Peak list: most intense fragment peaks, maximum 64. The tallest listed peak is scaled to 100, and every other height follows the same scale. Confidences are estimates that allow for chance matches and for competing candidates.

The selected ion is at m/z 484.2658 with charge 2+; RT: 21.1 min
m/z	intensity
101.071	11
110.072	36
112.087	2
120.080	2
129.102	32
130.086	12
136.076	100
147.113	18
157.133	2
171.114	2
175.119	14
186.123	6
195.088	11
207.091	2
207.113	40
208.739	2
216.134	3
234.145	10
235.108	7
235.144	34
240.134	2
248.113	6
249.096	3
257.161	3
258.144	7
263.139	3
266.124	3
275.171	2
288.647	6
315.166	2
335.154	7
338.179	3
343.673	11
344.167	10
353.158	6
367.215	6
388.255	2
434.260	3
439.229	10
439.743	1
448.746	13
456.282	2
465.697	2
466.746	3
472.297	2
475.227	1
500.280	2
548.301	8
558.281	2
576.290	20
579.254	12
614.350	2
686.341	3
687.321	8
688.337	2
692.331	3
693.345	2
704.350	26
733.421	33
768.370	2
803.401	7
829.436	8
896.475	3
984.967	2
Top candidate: AYGKNSLSK
Conf.: almost certain, 98%
Error: +3.7 ppm
Cleavages seen: 6 of 8
Species: Homo sapiens
Precursor neutral mass: 966.517 Da
Assignments:
- 136.076: imm Y
- 207.113: a2
- 733.421: y7
- 129.102: y1-H2O
- 147.113: y1
- 448.746: y8^2
- 130.086: y1-NH3
- 234.145: y2
- 548.301: y5
- 235.108: b2
- 803.401: b8-H2O
- 186.123: int GK
- 367.215: y7^2
- 896.475: y8
- 434.260: y4
- 216.134: y2-H2O
- 315.166: int NSL
- 439.743: y8-H2O^2

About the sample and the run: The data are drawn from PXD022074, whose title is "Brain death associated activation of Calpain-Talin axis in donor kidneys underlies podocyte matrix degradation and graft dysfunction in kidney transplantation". Source species: Homo sapiens. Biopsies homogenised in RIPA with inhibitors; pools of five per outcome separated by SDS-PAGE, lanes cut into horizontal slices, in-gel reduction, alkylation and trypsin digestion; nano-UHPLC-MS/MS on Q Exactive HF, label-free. Sample details: run type: fraction series; material: kidney cortex biopsy, pooled; fraction: gel slice 18. Proteolysis: trypsin. Data acquired on Q Exactive HF.